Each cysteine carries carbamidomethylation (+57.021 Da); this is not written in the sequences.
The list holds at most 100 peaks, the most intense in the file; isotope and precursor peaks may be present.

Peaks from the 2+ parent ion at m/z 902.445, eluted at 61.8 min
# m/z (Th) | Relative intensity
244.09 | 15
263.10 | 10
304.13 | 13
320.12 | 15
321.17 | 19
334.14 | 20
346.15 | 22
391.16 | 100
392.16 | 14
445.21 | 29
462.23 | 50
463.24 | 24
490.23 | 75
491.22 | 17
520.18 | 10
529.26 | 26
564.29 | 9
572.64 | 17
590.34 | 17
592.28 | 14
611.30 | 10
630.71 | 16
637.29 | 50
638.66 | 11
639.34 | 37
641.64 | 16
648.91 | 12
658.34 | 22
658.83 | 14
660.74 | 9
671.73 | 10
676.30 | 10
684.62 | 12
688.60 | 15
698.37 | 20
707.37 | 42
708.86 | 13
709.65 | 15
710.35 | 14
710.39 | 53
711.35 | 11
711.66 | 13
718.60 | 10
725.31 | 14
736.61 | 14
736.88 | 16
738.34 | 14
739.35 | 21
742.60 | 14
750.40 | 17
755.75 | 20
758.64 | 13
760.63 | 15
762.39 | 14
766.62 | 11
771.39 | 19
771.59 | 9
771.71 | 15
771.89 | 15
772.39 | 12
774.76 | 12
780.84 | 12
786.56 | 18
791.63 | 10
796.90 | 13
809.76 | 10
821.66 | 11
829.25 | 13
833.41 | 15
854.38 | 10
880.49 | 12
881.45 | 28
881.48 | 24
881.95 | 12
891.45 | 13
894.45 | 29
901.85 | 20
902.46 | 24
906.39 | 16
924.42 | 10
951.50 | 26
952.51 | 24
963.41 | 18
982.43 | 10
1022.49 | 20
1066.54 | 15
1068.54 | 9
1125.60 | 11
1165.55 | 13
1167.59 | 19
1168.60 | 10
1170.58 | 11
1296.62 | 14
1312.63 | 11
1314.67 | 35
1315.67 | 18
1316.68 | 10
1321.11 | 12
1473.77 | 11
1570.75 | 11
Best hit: DFAGVFTDAGLAFK[Carbamyl]SSK (more likely than not); alternatively DFAGVFTDAGLAFKSSK[Carbamyl] (less likely)
The site of the modification is ambiguous.
Observed mass: 1802.875 Da
Annotation, assuming the first:
* 639.34 = y5
* 710.39 = y6
* 880.49 = y8
* 951.50 = y9
* 1066.54 = y10
* 1167.59 = y11
* 1314.67 = y12
* 707.37 = y13(2+)
* 771.39 = y15(2+)
* 263.10 = b2
* 334.14 = b3
* 391.16 = b4
* 490.23 = b5
* 637.29 = b6
* 738.34 = b7
* 924.42 = b9
* 1165.55 = b12
* 1312.63 = b13
* 1570.75 = b15
* 698.37 = y13-H2O(2+)
* 762.39 = y15-H2O(2+)
* 906.39 = b9-H2O
* 963.41 = b10-H2O
* 462.23 = a5
* 710.35 = a7
* 244.09 = internal DAG
* 463.24 = a5 13C
* 711.35 = a7 13C
* 771.89 = y15(2+) 13C
* 772.39 = y15(2+) 13C2
* 952.51 = y9 13C
* 1315.67 = y12 13C
* 1316.68 = y12 13C2

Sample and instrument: Protease for the digest: trypsin. MS instrument: maXis.